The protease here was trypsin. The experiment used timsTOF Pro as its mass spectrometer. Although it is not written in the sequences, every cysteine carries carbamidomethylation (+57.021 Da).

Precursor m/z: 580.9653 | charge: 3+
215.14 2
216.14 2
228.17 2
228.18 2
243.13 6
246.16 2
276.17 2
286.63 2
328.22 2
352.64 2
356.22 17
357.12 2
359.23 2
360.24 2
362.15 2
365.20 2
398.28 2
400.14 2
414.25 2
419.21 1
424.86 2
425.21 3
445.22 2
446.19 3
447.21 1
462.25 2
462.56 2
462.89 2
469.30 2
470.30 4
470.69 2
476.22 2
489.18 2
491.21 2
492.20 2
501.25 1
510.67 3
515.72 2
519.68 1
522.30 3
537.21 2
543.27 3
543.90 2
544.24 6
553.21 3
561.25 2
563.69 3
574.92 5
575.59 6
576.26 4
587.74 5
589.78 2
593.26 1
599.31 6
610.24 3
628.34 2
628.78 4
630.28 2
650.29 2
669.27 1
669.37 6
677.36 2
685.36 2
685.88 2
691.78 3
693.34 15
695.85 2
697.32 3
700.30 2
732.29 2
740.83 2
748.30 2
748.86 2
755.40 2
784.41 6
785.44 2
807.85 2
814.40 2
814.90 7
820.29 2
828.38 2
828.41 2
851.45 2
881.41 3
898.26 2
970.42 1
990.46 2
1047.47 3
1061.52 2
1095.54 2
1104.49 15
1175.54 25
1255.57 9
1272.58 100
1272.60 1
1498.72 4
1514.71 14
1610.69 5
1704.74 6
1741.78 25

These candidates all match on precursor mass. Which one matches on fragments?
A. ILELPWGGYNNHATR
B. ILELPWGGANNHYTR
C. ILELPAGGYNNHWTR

C: ILELPAGGYNNHWTR. Matches (b and y ions) = 8 for A, 8 for B and 13 for C.

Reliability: almost certain, 99%
Peaks accounted for:
276.17 → y2+
462.25 → y3+
599.31 → y4+
990.46 → y7+
1047.47 → y8+
1104.49 → y9+
1175.54 → y10+
1272.58 → y11+
693.34 → y12++
462.56 → y12+++
1514.71 → y13+
814.40 → y14++
543.27 → y14+++
356.22 → b3+
469.30 → b4+
445.22 → y3-NH3+
515.72 → y8-NH3++
544.24 → y9-NH3++
1255.57 → y11-NH3+
748.86 → y13-H2O++
328.22 → a3+
215.14 → internal LE-CO
243.13 → internal LE
462.89 → y12+++ isotope